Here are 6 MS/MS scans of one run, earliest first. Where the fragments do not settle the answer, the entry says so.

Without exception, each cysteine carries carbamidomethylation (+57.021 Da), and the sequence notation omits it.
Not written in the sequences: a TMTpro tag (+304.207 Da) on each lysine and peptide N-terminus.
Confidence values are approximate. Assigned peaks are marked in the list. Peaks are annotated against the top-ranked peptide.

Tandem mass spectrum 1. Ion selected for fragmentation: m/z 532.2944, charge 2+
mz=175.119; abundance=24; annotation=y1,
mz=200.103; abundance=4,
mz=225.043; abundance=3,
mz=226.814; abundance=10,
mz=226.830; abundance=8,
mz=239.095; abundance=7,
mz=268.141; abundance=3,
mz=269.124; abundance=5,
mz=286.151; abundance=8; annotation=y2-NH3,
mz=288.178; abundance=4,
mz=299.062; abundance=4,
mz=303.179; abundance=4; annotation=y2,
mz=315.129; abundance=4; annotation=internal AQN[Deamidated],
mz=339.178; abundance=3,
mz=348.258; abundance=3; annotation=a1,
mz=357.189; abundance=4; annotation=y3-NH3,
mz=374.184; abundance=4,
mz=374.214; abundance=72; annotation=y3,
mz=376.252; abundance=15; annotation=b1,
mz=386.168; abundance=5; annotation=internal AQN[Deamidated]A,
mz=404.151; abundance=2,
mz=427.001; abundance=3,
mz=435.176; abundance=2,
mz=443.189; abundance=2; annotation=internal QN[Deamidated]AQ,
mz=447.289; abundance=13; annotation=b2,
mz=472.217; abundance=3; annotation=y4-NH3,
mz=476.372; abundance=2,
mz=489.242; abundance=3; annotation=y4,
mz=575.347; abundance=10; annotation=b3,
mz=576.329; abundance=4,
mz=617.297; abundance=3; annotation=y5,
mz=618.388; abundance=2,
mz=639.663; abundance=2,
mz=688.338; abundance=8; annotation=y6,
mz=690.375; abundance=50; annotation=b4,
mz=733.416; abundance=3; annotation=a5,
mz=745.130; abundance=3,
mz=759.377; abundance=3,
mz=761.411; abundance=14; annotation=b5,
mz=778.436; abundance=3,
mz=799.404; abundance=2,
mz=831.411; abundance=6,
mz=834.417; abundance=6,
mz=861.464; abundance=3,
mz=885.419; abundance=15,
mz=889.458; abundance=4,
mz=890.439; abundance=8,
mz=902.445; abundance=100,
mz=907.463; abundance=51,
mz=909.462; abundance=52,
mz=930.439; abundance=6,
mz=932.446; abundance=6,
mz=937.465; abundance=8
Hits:
1. AAQN[Deamidated]AQR [99%]
Modified residues: deamidation on N4
Formula: C37[13C]7H75N13[15N]2O15
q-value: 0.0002
Protein: Disulfide interchange protein (Bd0789, Q6MPQ8)
Residues: 55-61
Organism: Bdellovibrio bacteriovorus
Neutral mass: 1062.574 Da
Residues whose order the peaks leave open: none

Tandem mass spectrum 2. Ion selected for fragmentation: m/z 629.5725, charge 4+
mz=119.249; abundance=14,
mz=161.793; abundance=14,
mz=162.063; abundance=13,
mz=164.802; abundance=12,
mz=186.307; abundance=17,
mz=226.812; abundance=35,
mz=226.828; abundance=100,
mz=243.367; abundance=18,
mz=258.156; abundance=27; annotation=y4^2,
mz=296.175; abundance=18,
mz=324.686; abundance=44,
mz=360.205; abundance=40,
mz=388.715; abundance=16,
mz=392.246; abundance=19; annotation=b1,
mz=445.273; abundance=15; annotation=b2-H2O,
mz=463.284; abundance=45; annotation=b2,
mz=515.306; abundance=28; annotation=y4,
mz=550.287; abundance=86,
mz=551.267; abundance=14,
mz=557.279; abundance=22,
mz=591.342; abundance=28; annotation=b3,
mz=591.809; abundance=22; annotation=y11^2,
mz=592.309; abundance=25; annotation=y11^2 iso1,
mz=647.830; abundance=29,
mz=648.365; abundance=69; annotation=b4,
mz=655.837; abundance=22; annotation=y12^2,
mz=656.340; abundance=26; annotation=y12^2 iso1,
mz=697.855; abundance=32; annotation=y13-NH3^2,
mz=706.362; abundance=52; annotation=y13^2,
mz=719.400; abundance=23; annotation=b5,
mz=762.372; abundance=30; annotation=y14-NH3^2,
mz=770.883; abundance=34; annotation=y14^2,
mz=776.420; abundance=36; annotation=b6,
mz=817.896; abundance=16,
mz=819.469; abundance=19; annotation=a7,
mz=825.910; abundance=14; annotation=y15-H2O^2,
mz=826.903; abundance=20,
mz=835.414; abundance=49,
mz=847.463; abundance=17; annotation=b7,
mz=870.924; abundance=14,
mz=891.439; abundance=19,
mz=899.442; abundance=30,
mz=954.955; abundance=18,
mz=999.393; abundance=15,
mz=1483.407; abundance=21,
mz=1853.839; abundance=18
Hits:
1. SAQGAGAQQ[Deamidated]TQGGGQRPDSRPR [85%]
2. SAQGAGAQ[Deamidated]QTQGGGQRPDSRPR [5%]
Modified residues: deamidation on Q9
Formula: C94[13C]7H168N36[15N]2O37
Protein: ATP-dependent RNA helicase (rhlB, Q6MHS8)
Residues: 463-484
Organism: Bdellovibrio bacteriovorus
Neutral mass: 2514.261 Da
Residues whose order the peaks leave open: G12-D18, S19-R22

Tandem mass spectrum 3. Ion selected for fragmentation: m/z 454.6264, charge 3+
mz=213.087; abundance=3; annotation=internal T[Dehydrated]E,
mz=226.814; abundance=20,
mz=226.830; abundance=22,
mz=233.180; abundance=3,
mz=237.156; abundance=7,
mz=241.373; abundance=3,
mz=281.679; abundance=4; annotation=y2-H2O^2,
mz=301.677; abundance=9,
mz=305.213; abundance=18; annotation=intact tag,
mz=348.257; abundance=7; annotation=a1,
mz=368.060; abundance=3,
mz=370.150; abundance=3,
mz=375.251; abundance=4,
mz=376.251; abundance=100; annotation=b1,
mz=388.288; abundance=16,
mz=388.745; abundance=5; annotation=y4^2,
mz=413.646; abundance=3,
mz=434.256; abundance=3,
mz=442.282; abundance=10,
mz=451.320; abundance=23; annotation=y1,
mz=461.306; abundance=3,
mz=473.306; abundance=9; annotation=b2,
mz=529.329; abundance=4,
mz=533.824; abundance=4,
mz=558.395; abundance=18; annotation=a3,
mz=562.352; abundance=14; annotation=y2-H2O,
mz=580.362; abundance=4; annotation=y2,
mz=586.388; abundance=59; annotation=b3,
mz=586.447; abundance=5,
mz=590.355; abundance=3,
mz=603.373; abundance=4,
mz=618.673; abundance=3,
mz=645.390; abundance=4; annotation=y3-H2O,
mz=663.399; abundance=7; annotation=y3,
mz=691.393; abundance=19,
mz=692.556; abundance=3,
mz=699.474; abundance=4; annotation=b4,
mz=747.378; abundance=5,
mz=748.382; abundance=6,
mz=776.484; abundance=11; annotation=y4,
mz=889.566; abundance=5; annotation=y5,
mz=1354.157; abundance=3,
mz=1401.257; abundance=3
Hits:
1. APLIT[Dehydrated]EK [70%]
2. APLITE[Dehydrated]K [20%]
Neutral mass: 1360.857 Da

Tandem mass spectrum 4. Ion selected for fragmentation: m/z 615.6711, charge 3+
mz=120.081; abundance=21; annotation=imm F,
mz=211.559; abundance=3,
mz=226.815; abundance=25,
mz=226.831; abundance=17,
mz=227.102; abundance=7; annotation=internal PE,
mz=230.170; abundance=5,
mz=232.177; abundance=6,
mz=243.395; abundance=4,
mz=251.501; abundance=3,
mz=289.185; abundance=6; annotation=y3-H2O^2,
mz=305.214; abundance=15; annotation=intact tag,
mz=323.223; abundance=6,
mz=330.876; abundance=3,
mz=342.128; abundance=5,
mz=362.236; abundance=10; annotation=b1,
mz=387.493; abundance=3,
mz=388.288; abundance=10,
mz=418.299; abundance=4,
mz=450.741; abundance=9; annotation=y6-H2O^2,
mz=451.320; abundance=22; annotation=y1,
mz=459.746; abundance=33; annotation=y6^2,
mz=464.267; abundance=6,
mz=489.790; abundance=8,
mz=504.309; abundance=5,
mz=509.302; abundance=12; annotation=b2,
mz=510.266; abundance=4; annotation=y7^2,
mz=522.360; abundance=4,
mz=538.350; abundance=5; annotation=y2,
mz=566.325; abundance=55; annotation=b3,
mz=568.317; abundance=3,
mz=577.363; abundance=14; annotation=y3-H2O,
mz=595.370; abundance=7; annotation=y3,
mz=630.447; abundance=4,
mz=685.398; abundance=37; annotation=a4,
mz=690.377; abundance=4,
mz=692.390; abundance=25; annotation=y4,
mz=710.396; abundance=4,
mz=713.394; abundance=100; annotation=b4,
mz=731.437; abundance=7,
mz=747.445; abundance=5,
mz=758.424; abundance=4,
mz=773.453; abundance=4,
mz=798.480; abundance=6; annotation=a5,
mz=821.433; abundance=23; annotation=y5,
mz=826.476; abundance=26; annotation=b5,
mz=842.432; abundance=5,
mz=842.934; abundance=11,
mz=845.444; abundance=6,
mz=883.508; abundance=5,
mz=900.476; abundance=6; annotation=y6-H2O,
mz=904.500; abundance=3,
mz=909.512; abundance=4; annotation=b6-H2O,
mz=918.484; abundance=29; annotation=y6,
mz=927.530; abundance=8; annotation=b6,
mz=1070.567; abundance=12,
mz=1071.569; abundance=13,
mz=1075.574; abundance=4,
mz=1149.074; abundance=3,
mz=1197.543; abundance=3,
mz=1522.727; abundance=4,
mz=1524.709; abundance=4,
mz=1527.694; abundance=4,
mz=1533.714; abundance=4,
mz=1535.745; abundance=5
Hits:
1. GFGFITPED[Dehydrated]GSK [55%]
2. GFGFITPE[Dehydrated]DGSK [30%]
3. something unlisted [15%]
Neutral mass: 1843.991 Da

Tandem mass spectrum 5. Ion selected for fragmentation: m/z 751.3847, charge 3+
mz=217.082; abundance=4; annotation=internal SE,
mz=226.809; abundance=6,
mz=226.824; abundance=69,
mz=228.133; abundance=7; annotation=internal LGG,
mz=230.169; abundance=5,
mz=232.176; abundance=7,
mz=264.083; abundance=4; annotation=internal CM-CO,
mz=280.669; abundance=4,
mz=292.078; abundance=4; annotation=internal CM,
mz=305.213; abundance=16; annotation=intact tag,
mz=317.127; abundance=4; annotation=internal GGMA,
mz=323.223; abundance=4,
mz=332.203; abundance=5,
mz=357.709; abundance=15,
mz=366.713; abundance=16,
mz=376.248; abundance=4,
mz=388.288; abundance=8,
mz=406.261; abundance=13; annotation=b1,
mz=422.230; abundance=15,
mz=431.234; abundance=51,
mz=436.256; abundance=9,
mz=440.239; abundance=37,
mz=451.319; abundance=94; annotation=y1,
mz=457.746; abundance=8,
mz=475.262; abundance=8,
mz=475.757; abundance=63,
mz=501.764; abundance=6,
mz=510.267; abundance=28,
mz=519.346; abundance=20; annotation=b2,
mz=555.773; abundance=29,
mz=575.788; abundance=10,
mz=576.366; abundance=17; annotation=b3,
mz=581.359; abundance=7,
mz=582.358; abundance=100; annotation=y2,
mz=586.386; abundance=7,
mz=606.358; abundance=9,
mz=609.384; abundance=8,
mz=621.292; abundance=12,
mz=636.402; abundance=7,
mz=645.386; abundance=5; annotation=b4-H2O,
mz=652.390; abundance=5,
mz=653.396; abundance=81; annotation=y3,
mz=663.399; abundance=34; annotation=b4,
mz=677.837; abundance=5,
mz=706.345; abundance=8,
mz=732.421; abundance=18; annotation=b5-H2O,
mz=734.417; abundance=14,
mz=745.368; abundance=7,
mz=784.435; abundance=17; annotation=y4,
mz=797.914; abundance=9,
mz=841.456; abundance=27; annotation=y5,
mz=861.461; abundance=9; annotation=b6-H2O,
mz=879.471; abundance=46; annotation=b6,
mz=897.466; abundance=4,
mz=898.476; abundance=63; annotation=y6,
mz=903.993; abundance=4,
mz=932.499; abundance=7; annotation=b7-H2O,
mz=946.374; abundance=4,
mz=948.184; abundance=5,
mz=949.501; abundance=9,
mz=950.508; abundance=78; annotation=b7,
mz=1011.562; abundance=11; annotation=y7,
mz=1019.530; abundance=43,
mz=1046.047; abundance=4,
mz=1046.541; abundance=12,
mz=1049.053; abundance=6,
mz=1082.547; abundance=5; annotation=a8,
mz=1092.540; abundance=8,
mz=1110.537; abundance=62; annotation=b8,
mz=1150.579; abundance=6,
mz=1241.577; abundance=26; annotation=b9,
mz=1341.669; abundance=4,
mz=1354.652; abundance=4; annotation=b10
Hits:
1. TIGSSEACMLGGMAMK [99%]
Modified residues: only the fixed ones
Formula: C81[13C]14H164N20[15N]4O29S4
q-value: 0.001
Neutral mass: 2251.132 Da
Residues whose order the peaks leave open: S5-E6

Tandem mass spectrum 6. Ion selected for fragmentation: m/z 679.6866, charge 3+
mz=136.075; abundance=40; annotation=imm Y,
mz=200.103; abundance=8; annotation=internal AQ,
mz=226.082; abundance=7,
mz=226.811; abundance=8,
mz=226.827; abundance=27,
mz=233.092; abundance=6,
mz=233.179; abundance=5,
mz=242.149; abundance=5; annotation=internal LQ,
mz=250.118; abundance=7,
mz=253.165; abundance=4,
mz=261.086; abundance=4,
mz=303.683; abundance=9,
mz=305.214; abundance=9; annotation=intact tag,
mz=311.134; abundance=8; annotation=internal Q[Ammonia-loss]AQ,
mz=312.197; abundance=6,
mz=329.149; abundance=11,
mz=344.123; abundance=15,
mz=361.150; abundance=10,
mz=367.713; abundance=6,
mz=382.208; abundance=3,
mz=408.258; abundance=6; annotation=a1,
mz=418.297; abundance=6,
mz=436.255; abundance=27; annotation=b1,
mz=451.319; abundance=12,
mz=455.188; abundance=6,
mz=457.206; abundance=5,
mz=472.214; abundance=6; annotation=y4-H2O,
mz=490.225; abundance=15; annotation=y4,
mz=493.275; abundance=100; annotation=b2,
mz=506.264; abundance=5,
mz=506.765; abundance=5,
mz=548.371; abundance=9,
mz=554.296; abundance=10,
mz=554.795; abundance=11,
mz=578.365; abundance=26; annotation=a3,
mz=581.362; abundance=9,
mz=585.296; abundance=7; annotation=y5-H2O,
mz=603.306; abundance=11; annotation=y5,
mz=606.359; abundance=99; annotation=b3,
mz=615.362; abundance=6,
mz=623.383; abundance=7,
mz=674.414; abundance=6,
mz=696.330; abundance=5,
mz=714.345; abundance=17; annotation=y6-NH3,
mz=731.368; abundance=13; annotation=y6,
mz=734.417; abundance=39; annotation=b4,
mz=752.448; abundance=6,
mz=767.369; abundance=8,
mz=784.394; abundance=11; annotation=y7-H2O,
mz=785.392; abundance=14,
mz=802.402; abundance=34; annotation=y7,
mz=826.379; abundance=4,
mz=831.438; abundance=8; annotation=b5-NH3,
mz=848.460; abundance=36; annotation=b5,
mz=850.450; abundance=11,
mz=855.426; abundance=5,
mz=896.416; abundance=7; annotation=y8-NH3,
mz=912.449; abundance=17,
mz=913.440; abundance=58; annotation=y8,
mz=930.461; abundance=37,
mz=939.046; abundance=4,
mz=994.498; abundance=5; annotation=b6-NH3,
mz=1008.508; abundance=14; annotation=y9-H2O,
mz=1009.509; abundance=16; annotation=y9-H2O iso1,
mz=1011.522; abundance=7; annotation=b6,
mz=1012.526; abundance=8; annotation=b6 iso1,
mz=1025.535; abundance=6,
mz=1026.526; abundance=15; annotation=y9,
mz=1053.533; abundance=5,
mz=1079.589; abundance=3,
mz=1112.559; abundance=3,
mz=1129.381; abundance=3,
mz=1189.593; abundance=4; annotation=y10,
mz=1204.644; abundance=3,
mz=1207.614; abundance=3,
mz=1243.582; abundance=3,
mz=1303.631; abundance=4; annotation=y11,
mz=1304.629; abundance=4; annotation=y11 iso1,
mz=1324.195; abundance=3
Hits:
1. MGLQNYLQ[Ammonia-loss]AQIREEG [40%]
2. something unlisted [60%]
Neutral mass: 2036.038 Da

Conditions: For digestion, trypsin was used. The instrument in this experiment was Orbitrap Fusion Lumos.